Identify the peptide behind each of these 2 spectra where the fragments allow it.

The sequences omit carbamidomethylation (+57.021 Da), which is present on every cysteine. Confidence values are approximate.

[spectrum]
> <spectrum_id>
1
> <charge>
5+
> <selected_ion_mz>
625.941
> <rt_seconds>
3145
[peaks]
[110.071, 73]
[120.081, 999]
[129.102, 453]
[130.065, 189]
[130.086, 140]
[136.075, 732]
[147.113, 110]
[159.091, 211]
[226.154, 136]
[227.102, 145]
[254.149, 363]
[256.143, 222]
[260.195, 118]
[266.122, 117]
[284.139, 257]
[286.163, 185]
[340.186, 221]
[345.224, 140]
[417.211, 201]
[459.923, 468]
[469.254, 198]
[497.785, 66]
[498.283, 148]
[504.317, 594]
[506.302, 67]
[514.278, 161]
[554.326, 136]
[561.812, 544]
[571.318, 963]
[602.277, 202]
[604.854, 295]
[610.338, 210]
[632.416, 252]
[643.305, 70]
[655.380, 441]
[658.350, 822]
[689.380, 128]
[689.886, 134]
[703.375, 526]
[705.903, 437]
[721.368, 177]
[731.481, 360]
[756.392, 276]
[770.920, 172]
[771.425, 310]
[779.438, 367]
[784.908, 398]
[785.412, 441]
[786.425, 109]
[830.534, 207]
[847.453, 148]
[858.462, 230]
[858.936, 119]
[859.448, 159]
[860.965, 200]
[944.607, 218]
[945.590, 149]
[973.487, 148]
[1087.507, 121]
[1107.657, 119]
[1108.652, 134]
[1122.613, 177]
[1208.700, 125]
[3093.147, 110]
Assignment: FKAIHFIHQPWYFTTTYNVVKPFLK, probability 0.99
Organism: Homo sapiens
Fragment ions: 110.071 = immonium H, 120.081 = immonium F, 129.102 = y1-H2O, 130.086 = y1-NH3, 136.075 = immonium Y, 147.113 = y1, 159.091 = immonium W, 226.154 = internal-KP, 256.143 = internal-PW-CO, 260.195 = y2, 266.122 = internal-HQ, 284.139 = internal-PW, 469.254 = b11^3, 497.785 = b8^2, 504.317 = y4, 554.326 = y9^2, 561.812 = b9^2, 604.854 = y10^2, 610.338 = b10^2, 632.416 = y5, 655.380 = y11^2, 703.375 = b11^2, 705.903 = y12^2, 731.481 = y6, 770.920 = y13-NH3^2, 771.425 = y13-NH3^2 M+1, 779.438 = y13^2, 784.908 = b12^2, 785.412 = b12^2 M+1, 830.534 = y7, 860.965 = y14^2, 944.607 = y8, 1107.657 = y9, 1108.652 = y9 M+1, 1122.613 = b9, 1208.700 = y10

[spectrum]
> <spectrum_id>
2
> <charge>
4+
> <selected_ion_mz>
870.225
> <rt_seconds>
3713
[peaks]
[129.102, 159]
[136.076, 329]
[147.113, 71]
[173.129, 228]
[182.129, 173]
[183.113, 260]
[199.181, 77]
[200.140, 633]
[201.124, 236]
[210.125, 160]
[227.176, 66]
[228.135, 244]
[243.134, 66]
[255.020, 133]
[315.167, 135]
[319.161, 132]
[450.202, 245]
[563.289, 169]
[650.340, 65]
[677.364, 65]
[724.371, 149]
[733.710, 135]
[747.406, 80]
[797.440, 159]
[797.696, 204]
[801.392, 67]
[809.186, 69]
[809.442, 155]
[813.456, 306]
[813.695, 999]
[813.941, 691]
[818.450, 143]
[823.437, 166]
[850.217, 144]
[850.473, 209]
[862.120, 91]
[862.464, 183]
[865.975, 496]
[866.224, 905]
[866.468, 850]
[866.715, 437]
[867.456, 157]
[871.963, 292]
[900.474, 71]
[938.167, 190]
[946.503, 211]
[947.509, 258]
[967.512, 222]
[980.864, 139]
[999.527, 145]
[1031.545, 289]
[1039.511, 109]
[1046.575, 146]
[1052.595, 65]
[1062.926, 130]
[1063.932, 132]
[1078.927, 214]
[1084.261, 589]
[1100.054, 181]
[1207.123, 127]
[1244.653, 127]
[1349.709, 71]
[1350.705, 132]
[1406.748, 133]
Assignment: QVPTLKIDGITIHQSLAIIEYLEEM(ox)RPTPR, probability 0.60
Fragment ions: 136.076 = immonium Y, 200.140 = a2, 210.125 = b2-H2O, 228.135 = b2, 733.710 = y18^3, 823.437 = y13-NH3^2, 865.975 = p-NH3^4, 866.224 = p-NH3^4 M+1, 866.468 = p-NH3^4 M+2, 866.715 = p-NH3^4 M+3, 867.456 = y14^2, 967.512 = y16^2, 1031.545 = y17^2, 1084.261 = y28^3, 1100.054 = y18^2, 1207.123 = y20^2, 1349.709 = y23^2

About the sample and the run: Sampled organism(s): Homo sapiens. Digestion protease: trypsin. These are HCD spectra.